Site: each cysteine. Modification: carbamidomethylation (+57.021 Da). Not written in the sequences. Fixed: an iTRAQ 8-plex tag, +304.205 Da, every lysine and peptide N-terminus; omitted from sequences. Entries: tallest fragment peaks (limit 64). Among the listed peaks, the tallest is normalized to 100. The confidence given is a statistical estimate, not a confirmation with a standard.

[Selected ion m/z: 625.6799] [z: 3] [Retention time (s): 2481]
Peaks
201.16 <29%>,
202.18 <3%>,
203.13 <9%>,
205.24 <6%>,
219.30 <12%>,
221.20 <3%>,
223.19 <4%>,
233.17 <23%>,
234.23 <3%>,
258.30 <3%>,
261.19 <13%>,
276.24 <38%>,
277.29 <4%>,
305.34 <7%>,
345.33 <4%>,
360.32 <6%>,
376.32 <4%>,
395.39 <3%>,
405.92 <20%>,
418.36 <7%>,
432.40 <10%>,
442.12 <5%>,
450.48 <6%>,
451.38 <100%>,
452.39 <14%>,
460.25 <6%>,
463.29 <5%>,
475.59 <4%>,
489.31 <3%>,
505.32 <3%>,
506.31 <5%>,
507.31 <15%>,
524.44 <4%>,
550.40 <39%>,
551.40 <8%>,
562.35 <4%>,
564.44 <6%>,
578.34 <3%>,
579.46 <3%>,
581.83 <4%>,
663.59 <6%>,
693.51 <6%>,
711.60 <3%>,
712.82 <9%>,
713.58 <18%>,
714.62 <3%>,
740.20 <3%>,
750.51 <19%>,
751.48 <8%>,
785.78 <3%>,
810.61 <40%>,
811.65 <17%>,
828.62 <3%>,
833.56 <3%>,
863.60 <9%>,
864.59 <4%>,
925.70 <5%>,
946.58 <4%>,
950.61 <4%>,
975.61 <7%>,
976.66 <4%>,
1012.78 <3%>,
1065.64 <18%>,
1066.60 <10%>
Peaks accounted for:
y1: 451.38
y2: 550.40
y3: 713.58
y4: 810.61
y4++: 405.92
y5: 925.70
y6: 1012.78
b2: 507.31
b4: 693.51
b5: 750.51
b6: 863.60
b6++: 432.40
b7: 950.61
b8: 1065.64
b10++: 663.59
b11++: 712.82
a3: 578.34
y1 isotope: 452.39
y2 isotope: 551.40
y3 isotope: 714.62
b5 isotope: 751.48
y4 isotope: 811.65
b6 isotope: 864.59
b8 isotope: 1066.60
Candidate: SDVSGLSDPYVK (confident, 99%)
Elemental formula: C69[13C]14H135N19[15N]2O27
Monoisotopic mass: 1874.0247 Da
Backbone bonds with an ion: 9 of 11
From protein: Synaptotagmin-4 (Syt4, P50232)
Residues: 317-328

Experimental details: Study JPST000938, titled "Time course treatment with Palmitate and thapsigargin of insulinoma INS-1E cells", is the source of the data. The material is from Rattus rattus. The sample: material: INS-1E insulinoma cells; strain: INS-1E. The proteins had been digested by trypsin. MS/MS on LTQ Orbitrap Velos, fragmentation by CID. Low-resolution MS/MS; allow 0.5 m/z on fragment masses.